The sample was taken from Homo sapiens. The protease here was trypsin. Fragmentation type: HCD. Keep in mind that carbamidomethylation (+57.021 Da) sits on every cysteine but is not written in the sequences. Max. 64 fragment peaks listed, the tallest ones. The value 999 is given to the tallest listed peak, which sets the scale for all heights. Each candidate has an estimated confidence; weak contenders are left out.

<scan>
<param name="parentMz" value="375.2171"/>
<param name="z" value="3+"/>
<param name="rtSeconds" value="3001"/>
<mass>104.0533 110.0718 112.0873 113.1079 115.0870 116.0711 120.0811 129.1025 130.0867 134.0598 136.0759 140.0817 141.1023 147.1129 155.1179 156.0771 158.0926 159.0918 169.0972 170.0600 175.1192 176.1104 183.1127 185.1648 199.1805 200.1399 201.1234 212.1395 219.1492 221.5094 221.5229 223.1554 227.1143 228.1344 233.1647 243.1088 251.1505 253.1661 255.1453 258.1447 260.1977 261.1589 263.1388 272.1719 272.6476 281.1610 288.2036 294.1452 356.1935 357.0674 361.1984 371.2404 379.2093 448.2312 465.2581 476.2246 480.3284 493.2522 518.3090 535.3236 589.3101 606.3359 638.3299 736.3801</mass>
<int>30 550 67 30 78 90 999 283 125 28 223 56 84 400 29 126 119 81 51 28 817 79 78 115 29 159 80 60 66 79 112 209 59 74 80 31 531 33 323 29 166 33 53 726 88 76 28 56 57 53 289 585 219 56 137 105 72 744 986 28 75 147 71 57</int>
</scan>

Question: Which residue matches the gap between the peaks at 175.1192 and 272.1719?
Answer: The gap amounts to 97.0527; the matching residue is proline (P) at residue mass 97.0528.

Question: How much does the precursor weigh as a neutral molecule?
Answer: Result 1122.629 Da; calc: (m/z − 1.00728) × 3.

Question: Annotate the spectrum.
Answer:
m/z 120.0811: F immonium
m/z 518.3090: y4
m/z 175.1192: y1
m/z 493.2522: b4
m/z 272.1719: y2
m/z 371.2404: y3
m/z 110.0718: H immonium
m/z 251.1505: b2
m/z 255.1453: y2-NH3
m/z 361.1984: b3-H2O
m/z 379.2093: b3
m/z 223.1554: a2
m/z 200.1399: internal-NL-CO
m/z 606.3359: b5
m/z 465.2581: a4
m/z 158.0926: y1-NH3
m/z 476.2246: b4-NH3
m/z 233.1647: internal-LF-CO
m/z 589.3101: b5-NH3
m/z 228.1344: internal-NL
m/z 112.0873: R-NH3 immonium
m/z 736.3801: b6-NH3
m/z 356.1935: internal-LQN
m/z 261.1589: internal-LF
m/z 243.1088: internal-QN

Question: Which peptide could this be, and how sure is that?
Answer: HLQNLFVPR
Chance of being right: 99%

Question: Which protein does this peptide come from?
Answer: Ral GTPase-activating protein subunit beta (RALGAPB, Q86X10), residues 122 to 130.

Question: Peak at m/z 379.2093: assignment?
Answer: Identity of m/z 379.2093: b3 - the first 3 residues (HLQ), charge 1+.

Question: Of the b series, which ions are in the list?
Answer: b2, b3, b4 and b5.